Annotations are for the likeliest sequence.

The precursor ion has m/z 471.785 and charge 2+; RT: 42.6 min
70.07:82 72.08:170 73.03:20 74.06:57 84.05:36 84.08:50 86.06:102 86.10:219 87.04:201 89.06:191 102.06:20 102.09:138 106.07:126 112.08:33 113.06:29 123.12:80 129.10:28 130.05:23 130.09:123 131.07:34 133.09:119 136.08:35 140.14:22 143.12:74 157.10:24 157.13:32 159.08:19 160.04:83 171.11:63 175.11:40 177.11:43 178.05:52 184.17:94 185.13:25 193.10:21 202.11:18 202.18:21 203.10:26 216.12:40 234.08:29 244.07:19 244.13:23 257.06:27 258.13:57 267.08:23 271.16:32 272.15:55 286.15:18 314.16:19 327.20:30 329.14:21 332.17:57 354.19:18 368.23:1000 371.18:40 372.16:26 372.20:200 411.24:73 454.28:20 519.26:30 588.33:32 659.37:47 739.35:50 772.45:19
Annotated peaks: 588.33 (y5); 659.37 (y6); 772.45 (y7); 171.11 (b2); 129.10 (y1-H2O); 130.09 (y1-NH3); 143.12 (a2); 72.08 (Imm-V); 84.05 (Imm-E-H2O); 84.08 (Imm-K-NH3); 86.10 (Imm-L/I); 102.06 (Imm-E)
Best hit: VAIAAEQLK
Probability correct: 0.90
Modified residues: none; Intensity explained: 19%; Backbone bonds with an ion: 3 of 8; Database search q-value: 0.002; Taxon: Mycolicibacterium smegmatis; Residues whose order the peaks leave open: V1-A2, A5-K9

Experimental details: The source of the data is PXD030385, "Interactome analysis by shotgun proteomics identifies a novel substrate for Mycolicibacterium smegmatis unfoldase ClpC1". Taxon: Mycolicibacterium smegmatis MC2 155. Sample conditions: strain: MC2155; treatment: anti-FLAG co-immunoprecipitation. The protease here was trypsin. Instrument of acquisition: Q Exactive.